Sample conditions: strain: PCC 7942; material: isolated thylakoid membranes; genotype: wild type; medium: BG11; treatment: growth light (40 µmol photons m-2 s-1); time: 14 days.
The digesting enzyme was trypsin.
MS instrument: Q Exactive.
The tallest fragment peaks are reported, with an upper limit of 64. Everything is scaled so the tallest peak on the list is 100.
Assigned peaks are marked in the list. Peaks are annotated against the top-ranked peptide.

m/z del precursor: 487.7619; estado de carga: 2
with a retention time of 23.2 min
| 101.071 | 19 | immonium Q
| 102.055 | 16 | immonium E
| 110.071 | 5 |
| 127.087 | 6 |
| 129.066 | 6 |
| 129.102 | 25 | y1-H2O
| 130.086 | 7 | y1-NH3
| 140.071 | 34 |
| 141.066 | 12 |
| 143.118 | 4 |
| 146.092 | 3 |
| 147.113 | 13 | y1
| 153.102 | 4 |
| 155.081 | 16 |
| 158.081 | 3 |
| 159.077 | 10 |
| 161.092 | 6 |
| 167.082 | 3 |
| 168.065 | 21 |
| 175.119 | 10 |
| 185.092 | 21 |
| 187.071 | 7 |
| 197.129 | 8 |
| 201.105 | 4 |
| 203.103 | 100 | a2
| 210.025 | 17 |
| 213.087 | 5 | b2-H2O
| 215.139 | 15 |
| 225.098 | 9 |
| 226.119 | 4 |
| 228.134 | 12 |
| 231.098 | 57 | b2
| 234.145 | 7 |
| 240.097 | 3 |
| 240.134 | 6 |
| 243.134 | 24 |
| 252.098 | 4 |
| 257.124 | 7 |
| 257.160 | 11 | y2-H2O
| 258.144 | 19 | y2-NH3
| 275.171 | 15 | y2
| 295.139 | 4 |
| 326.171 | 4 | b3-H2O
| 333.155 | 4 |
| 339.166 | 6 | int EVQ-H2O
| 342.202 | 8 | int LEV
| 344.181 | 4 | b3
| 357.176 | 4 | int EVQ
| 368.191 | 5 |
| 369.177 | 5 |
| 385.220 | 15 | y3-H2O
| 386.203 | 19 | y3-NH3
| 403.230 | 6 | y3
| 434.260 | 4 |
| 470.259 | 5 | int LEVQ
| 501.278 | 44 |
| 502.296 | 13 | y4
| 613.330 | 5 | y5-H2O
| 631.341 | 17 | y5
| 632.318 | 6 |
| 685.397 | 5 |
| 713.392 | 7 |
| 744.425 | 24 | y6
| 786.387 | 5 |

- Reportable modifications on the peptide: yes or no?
  The answer is no.

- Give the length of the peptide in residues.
  8 residues long.

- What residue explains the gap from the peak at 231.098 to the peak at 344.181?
  A difference of 113.083 is observed; it matches leucine or isoleucine (L/I), residue mass 113.084.

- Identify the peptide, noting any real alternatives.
  TELEVQQK [0.99]

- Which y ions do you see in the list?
  y1, y2, y3, y4, y5 and y6.